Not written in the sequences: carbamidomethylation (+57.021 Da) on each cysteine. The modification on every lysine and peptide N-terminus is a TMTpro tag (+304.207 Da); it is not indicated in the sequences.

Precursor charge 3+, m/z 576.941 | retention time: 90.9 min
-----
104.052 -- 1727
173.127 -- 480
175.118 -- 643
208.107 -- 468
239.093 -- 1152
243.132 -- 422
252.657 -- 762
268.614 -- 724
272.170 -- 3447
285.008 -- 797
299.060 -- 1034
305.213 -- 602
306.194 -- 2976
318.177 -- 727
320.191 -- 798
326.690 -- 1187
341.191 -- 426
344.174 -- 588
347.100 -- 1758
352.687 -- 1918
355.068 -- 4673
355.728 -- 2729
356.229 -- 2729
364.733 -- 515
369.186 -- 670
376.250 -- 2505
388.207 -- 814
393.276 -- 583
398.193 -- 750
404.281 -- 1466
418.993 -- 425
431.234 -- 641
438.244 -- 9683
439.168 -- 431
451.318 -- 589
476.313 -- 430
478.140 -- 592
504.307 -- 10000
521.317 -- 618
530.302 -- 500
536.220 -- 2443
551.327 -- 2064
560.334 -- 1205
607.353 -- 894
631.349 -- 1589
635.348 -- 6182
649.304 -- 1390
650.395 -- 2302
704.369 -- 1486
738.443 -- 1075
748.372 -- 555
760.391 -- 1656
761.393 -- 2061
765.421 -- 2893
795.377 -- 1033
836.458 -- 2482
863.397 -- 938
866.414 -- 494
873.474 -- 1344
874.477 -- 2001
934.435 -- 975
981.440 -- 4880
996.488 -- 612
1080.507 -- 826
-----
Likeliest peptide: AQMCADVLPS[Phospho]PR (prob. 0.99)
Mods: phosphorylation on S10
Chemical formula: C63[13C]7H119N18[15N]2O24PS2
Backbone bonds with an ion: 11 of 11
Precursor neutral mass: 1727.801 Da
Order not shown by the fragments: none
Identified fragments:
| m/z | ion |
|---|---|
| 104.052 | immonium M |
| 175.118 | y1 |
| 268.614 | y4(2+) |
| 272.170 | y2 |
| 305.213 | intact tag |
| 341.191 | y3-H3PO4 |
| 347.100 | CAD internal |
| 376.250 | b1 |
| 438.244 | y4-H3PO4 |
| 439.168 | y3 |
| 476.313 | a2 |
| 478.140 | MCAD internal |
| 504.307 | b2 |
| 536.220 | y4 |
| 551.327 | y5-H3PO4 |
| 607.353 | a3 |
| 635.348 | b3 |
| 649.304 | y5 |
| 650.395 | y6-H3PO4 |
| 748.372 | y6 |
| 765.421 | y7-H3PO4 |
| 795.377 | b4 |
| 836.458 | y8-H3PO4 |
| 863.397 | y7 |
| 866.414 | b5 |
| 934.435 | y8 |
| 981.440 | b6 |
| 996.488 | y9-H3PO4 |
| 1080.507 | b7 |

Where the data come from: Recorded for this sample: fraction: 6. Proteins were digested with trypsin. Fragmentation technique: HCD.